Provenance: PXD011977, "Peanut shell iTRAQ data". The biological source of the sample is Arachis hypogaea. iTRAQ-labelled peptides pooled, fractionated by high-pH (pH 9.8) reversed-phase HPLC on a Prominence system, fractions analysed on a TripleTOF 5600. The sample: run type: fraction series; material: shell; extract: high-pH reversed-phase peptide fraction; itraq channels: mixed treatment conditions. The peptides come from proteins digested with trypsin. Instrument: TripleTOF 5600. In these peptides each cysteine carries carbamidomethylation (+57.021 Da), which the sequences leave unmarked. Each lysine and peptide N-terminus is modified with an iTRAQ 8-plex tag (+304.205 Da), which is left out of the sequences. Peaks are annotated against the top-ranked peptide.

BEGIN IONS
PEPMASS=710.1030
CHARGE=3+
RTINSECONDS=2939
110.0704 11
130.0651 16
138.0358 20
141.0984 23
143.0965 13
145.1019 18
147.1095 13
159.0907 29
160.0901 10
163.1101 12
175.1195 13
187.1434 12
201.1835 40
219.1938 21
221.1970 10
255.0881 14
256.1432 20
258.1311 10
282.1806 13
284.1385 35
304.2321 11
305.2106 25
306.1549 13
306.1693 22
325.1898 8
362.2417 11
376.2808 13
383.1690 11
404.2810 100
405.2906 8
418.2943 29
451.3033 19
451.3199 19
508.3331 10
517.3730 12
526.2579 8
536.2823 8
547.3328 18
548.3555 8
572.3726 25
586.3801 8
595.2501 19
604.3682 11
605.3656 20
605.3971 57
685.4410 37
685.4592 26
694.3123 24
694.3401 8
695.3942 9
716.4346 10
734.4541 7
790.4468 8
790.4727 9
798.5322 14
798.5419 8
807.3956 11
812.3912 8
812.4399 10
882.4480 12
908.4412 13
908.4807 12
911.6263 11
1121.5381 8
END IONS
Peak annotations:
159.09	Imm-W
282.18	int. PAI
404.28	b1
451.32	y1
572.37	b3
605.40	y3
685.46	b4
716.43	y4-H2O
798.54	b5
911.63	b6
Proposed peptide: VPAIIISPWIEPGK (99%)
Formula: C88[13C]14H166N22[15N]2O24; Theoretical neutral mass: 2127.2917 Da; Precursor error: -2.1 ppm; Matched intensity: 27%; Bonds covered: 7 of 13; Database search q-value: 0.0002; Neutral mass: 2127.287 Da; Stretches of unproven order: P2-A3, S7-E11, P12-G13